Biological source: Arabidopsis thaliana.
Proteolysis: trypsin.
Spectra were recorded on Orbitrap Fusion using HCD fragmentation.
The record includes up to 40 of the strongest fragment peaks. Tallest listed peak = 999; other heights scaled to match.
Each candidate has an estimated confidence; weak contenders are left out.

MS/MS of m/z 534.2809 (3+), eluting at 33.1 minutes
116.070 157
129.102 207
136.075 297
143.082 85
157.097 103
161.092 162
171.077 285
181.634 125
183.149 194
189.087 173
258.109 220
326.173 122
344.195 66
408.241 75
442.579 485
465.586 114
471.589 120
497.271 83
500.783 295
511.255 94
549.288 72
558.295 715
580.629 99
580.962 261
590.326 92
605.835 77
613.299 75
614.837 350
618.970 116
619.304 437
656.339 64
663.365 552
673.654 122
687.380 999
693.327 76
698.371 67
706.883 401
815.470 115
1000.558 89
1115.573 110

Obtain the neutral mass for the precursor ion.
1599.821 Da, the result of (m/z minus 1.00728) times 3.

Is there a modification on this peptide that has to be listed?
No, none.

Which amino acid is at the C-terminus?
Arginine (R).

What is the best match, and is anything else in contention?
* STSPIDGQKPGTSGLR (99%)

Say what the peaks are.
y7	687.38
y11 2+	558.30
y13 2+	663.37
y13 3+	442.58
y14 2+	706.88
y12 2+	614.84
y10 2+	500.78
b2-H2O	171.08
b3-H2O	258.11
b2	189.09
a2	161.09
int PID	326.17
y14 3+	471.59
y8	815.47
y11	1115.57
int PIDGQ	511.26
y6	590.33
y10	1000.56
y12-H2O 2+	605.84
y8 2+	408.24
y11-H2O 2+	549.29
y14-NH3 2+	698.37
y7 2+	344.20